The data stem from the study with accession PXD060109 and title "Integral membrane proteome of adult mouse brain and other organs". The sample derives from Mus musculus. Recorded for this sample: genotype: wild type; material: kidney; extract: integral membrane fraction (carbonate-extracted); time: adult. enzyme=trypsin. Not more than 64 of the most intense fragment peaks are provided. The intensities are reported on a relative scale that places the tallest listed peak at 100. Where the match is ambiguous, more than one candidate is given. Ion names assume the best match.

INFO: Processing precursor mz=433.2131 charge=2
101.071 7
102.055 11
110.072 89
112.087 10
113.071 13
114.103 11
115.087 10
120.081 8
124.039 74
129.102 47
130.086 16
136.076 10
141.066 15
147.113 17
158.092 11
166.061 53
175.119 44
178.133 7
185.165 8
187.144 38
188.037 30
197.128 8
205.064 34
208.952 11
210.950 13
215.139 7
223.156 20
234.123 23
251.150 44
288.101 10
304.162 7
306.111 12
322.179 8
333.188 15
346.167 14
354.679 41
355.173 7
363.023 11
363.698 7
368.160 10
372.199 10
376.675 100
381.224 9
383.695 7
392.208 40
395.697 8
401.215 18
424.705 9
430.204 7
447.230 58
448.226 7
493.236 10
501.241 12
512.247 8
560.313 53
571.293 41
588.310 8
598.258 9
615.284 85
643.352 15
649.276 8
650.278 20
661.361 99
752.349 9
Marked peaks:
  175.12 y1 +R
  333.19 y3 +SA
  447.23 y4 +N
  560.31 y5 +L
  661.36 y6 +T
  205.06 b2 +GM[Oxidation]
  306.11 b3 +T
  158.09 y1-NH3
  430.20 y4-NH3
  643.35 y6-H2O
  322.18 y6-H2O++
  395.70 y7-H2O++
  141.07 b2-CH4SO
  288.10 b3-H2O
  401.22 p-CH4SO++
  112.09 Imm-R-NH3
Likeliest peptide: GM[Oxidation]TLNSAR (0.99)
Modified residues: oxidation on M2
Chemical formula: C33H60N12O13S
Precursor error: -0.8 ppm
Matched intensity: 28%
Backbone bonds with an ion: 5 of 7
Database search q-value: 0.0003
From protein: Solute carrier family 25 member 45 (Slc25a45, Q8CFJ7)
Organism: Mus musculus
Neutral mass: 864.412 Da